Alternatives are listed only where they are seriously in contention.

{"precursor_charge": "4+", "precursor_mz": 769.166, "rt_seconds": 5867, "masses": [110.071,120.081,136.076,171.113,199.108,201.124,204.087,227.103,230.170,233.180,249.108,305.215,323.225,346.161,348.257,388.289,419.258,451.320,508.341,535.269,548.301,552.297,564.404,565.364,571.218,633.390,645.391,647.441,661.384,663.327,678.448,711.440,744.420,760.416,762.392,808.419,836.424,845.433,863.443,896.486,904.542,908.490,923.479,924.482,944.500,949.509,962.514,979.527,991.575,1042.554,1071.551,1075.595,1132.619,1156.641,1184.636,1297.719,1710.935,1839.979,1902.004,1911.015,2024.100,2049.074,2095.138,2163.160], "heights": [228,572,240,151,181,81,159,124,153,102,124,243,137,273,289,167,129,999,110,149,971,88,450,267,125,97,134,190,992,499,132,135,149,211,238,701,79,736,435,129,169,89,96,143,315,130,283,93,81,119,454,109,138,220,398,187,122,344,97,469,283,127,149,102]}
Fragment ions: 249.108 y2 | 346.161 y3 | 419.258 b1 | 548.301 b2 | 661.384 b3 | 808.419 b4 | 744.420 b4-CH4SO | 633.390 a3 | 645.391 internal PDK[TMTpro] | 760.416 internal PDK[TMTpro]D | 923.479 internal PDK[TMTpro]DY | 120.081 imm. F | 136.076 imm. Y | 305.215 intact tag
Proposed sequence: [TMTpro]-NEIM[Oxidation]VAPDK[TMTpro]DYFLIVIQNPTE (prob. 0.90)
Elemental formula: C127[13C]14H223N27[15N]4O42S
Cleavages seen: 6 of 20
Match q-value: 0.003

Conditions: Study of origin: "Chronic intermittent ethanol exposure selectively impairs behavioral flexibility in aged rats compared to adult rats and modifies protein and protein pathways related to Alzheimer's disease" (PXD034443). Species of origin: Rattus norvegicus. Conditions of this sample: material: hippocampus; time: aged (70 weeks old at start); tmt mix: ethanol gavage and water gavage rats; fraction: 2. Enzyme: trypsin. Note that the instrument was Q Exactive HF.